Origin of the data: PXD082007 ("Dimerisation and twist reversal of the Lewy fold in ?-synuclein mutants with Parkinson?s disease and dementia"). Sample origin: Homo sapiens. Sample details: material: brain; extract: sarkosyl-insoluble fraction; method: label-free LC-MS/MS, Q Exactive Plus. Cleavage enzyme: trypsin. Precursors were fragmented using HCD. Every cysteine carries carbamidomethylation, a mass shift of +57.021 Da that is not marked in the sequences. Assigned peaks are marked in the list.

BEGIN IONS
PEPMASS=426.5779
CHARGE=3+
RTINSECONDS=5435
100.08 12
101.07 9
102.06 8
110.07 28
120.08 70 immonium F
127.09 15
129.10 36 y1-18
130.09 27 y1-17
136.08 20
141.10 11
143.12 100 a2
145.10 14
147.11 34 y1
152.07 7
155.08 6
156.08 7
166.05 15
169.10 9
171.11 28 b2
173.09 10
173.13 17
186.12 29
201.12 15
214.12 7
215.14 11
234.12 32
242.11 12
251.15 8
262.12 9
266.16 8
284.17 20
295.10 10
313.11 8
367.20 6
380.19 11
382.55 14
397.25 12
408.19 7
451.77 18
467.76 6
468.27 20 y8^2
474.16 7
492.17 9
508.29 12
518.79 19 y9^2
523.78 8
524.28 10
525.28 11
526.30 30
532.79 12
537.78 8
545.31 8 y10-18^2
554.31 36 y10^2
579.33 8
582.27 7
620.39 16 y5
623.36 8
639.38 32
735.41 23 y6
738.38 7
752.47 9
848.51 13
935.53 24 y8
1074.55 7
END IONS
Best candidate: AVATSLDGRFLK
Confidence: confident
Mods: none
Theoretical neutral mass: 1276.7139 Da
Intensity explained: 41%
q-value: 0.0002
Taxon: Homo sapiens
Order taken from the database: A1-V2, S5-L6, G8-L11